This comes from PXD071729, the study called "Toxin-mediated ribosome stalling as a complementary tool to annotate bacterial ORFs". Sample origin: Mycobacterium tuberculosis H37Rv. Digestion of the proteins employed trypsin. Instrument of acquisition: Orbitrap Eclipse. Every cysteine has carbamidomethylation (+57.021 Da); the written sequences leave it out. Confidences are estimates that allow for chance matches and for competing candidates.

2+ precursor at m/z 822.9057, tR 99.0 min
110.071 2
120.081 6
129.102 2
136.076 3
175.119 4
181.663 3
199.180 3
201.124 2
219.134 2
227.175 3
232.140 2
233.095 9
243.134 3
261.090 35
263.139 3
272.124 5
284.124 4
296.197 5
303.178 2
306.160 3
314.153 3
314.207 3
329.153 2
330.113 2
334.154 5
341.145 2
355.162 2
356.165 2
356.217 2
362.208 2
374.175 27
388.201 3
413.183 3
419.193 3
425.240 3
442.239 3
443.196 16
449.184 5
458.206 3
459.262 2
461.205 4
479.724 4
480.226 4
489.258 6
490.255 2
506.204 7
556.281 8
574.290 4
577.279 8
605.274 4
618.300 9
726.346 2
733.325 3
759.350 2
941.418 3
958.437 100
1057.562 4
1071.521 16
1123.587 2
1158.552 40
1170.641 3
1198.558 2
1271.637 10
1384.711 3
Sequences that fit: {"MELLSLPQDEWAGR": "99%"}
Modified residues: none
Intensity explained: 71%
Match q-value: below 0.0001
Peaks accounted for:
110.071 2 ?
120.081 6 ?
129.102 2 ?
136.076 3 ?
175.119 4 y1
181.663 3 ?
199.180 3 LL-28 internal
201.124 2 LS internal
219.134 2 ?
227.175 3 LL internal
232.140 2 y2
233.095 9 a2
243.134 3 EL internal
261.090 35 b2
263.139 3 ?
272.124 5 ?
284.124 4 ?
296.197 5 LLS-18 internal
303.178 2 y3
306.160 3 ?
314.153 3 ?
314.207 3 LLS internal
329.153 2 ?
330.113 2 ?
334.154 5 ?
341.145 2 PQD internal
355.162 2 ?
356.165 2 b3-18
356.217 2 ELL internal
362.208 2 ?
374.175 27 b3
388.201 3 ?
413.183 3 ?
419.193 3 ?
425.240 3 ?
442.239 3 ?
443.196 16 ?
449.184 5 ?
458.206 3 ?
459.262 2 ?
461.205 4 ?
479.724 4 y8^2+
480.226 4 y8^2+ isotope
489.258 6 y4
490.255 2 ?
506.204 7 ?
556.281 8 b5-18
574.290 4 b5
577.279 8 ?
605.274 4 ?
618.300 9 y5
726.346 2 ?
733.325 3 y6
759.350 2 ?
941.418 3 y8-17
958.437 100 y8
1057.562 4 ?
1071.521 16 y9
1123.587 2 ?
1158.552 40 y10
1170.641 3 ?
1198.558 2 ?
1271.637 10 y11
1384.711 3 y12